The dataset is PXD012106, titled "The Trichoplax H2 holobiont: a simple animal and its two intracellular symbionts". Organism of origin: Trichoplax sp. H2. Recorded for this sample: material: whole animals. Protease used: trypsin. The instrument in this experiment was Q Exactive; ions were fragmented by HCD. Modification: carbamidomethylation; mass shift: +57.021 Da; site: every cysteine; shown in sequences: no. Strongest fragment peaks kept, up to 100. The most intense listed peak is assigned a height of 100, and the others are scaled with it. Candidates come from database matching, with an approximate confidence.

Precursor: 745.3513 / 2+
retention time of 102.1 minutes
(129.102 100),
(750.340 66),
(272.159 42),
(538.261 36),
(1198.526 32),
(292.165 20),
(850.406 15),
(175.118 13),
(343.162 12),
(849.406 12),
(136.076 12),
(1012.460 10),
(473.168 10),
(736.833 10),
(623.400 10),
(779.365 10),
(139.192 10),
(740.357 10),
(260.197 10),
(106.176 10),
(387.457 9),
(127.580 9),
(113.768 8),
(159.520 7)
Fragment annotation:
136.076 Y immonium
175.118 y1
292.165 b2
538.261 y4
736.833 prec-NH3++
740.357 b6
750.340 y6
849.406 y7
1012.460 y8
1198.526 y10
Peptide call: YKDAYVPDAYER - high, 99%
Theoretical neutral mass: 1488.6885 Da
Error: -0.3 ppm
Matched intensity: 46%
Cleavages seen: 6 of 11
Protein match: Glucose-6-phosphate 1-dehydrogenase (TRIADDRAFT_24087, B3RUQ3)
Position in protein: 390-401
Neutral mass: 1488.688 Da
Residues the ladder does not order: Y1-K2, D3-A4, P7-D8, A9-E11